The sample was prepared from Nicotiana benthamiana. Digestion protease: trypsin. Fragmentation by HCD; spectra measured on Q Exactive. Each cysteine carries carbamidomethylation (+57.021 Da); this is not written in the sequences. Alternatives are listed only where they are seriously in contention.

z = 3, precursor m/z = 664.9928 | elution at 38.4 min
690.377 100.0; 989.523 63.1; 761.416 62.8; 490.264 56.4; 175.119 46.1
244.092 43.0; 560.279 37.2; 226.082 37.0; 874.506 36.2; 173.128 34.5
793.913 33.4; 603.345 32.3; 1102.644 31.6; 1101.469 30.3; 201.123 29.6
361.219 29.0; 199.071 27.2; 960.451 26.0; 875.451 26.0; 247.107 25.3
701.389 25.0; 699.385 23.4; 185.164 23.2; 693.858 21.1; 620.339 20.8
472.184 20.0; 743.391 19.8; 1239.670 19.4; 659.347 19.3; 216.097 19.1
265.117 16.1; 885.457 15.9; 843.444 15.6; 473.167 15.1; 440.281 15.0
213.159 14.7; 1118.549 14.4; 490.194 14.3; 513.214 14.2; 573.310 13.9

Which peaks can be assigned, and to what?
int TV-28 (173.128); y1 (175.119); int TV (201.123); a2 (216.097); b2-18 (226.082); b2 (244.092); int YT-18 (247.107); int YT (265.117); y3 (361.219); b4-18 (490.194); y4 (490.264); int M[+15.9949]HLD (513.214); y5 (603.345); y11(2+) (620.339); y6 (690.377); y12(2+) (693.858); y13(2+) (743.391); y7 (761.416); y14(2+) (793.913); y15-64(2+) (843.444); y8 (874.506); y15(2+) (875.451); y9 (989.523); b9-18 (1101.469); y11 (1239.670)

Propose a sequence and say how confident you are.
ENYTVM[+15.9949]HLDLASLESVR
Confidence in the match: almost certain, 99%
Could also be: nothing close

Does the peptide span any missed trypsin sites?
The peptide contains none.